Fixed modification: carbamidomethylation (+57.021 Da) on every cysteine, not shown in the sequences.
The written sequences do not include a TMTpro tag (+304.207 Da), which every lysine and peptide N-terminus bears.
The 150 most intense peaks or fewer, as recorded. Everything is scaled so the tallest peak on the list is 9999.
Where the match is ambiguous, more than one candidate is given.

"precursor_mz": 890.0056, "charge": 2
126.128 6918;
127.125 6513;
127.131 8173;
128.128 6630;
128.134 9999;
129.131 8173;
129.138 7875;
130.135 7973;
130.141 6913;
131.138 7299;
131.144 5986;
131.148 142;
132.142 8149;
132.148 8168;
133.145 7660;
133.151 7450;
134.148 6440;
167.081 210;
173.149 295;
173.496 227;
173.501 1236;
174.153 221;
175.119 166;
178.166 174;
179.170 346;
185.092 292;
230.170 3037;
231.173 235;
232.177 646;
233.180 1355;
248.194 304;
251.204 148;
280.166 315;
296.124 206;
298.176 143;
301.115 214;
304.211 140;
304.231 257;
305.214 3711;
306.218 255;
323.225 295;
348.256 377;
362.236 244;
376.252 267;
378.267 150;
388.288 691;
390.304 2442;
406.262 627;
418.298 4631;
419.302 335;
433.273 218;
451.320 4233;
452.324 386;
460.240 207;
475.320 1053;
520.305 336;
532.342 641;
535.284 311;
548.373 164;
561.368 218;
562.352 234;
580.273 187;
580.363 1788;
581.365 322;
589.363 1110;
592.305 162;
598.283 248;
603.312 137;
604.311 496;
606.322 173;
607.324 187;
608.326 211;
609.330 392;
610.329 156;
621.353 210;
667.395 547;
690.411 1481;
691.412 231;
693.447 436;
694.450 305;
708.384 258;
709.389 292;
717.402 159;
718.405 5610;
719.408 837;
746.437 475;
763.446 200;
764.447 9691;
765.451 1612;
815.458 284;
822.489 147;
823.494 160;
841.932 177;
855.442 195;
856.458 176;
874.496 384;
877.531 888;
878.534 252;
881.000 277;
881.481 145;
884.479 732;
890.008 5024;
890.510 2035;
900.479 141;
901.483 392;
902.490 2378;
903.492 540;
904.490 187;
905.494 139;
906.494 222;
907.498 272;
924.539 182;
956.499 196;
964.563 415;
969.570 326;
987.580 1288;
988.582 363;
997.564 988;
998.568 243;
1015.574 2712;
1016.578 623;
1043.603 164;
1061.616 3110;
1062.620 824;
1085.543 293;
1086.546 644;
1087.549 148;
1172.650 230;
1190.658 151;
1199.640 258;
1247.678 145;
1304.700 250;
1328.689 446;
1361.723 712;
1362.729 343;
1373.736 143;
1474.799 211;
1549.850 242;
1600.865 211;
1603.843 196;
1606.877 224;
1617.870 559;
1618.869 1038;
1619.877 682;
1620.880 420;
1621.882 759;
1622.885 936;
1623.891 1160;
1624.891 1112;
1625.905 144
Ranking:
1. IGGGEPSLPSEK	0.90
PTMs: only the fixed ones; Theoretical neutral mass: 1778.0071 Da; Error: -5.9 ppm; Share of listed intensity explained: 86%; Bonds covered: 11 of 11; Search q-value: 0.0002
Fragment matches:
ion	m/z
reporter ion	126.128
reporter ion	127.125
reporter ion	127.131
reporter ion	128.128
reporter ion	128.134
reporter ion	129.131
reporter ion	129.138
reporter ion	130.135
reporter ion	130.141
reporter ion	131.138
reporter ion	131.144
reporter ion	131.148
reporter ion	132.142
reporter ion	132.148
reporter ion	133.145
reporter ion	133.151
reporter ion	134.148
internal-PS-H2O	167.081
internal-PS	185.092
internal-PSL-H2O	280.166
internal-PSL	298.176
internal-GGGE	301.115
whole tag	305.214
whole tag 13C	306.218
a1	390.304
b1	418.298
b1 13C	419.302
y1	451.320
y1 13C	452.324
b2	475.320
b3	532.342
a4	561.368
y2-H2O	562.352
y2	580.363
y2 13C	581.365
b4	589.363
y3	667.395
a5	690.411
a5 13C	691.412
b5	718.405
b5 13C	719.408
y4-H2O	746.437
y4	764.447
y4 13C	765.451
b6	815.458
a7	874.496
y5	877.531
y5 13C	878.534
parent-H2O 2+	881.000
b7-H2O	884.479
parent 2+	890.008
parent 2+ 13C	890.510
b7	902.490
b7 13C	903.492
b7 13C2	904.490
b7 13C3	905.494
y6	964.563
a8	987.580
a8 13C	988.582
b8-H2O	997.564
b8-H2O 13C	998.568
b8	1015.574
b8 13C	1016.578
y7-H2O	1043.603
y7	1061.616
y7 13C	1062.620
y8-H2O	1172.650
y8	1190.658
y9	1247.678
y10	1304.700
y11	1361.723
y11 13C	1362.729

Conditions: The sample derives from Rattus norvegicus. Conditions of this sample: material: whole brain. Enzyme: trypsin. Note that the data were acquired on Orbitrap Fusion with HCD fragmentation.